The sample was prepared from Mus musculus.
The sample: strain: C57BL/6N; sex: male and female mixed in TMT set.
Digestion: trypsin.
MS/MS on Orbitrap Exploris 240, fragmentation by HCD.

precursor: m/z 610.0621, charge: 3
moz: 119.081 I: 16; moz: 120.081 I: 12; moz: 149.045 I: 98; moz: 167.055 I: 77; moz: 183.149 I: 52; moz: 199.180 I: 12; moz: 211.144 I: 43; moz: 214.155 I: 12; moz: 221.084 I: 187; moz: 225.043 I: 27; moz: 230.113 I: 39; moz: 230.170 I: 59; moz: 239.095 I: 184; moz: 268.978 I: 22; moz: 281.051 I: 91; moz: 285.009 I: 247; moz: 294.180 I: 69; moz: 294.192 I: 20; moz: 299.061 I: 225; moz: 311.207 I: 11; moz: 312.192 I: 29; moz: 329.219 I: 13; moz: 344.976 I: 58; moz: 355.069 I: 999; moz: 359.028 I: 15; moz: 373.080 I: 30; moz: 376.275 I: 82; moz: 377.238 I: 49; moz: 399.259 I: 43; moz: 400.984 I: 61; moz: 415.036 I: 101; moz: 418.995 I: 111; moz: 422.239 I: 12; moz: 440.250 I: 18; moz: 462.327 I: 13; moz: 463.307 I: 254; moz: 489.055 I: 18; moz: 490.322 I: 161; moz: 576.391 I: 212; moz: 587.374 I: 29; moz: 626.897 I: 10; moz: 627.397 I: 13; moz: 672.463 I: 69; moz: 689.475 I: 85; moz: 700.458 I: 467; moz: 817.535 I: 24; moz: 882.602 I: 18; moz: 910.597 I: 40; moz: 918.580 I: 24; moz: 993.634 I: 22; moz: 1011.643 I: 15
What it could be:
1) [+229.1629]-FLPLPLTQLLSK[+229.1629] (secure, 99%)
Mods: a TMT 6/10/11-plex tag on the N-terminus and a TMT 6/10/11-plex tag on K12; Calculated mass: 1827.1639 Da; Precursor error: +0.3 ppm; Cleavages seen: 10 of 11; Protein: All-trans-retinol 13,14-reductase (Retsat, Q64FW2); Residues: 212-223; Species: Mus musculus; Neutral mass: 1827.164 Da; Stretches of unproven order: P5-L6
Peak identities:
120.081  imm F
230.170  cleaved tag
294.180  int. PLT-H2O
312.192  int. PLT
376.275  y1
377.238  b1
440.250  int. PLTQ
462.327  a2
463.307  y2
490.322  b2
576.391  y3
587.374  b3
672.463  a4
689.475  y4
700.458  b4
817.535  y5
882.602  a6
910.597  b6
918.580  y6
993.634  b7-H2O
1011.643  b7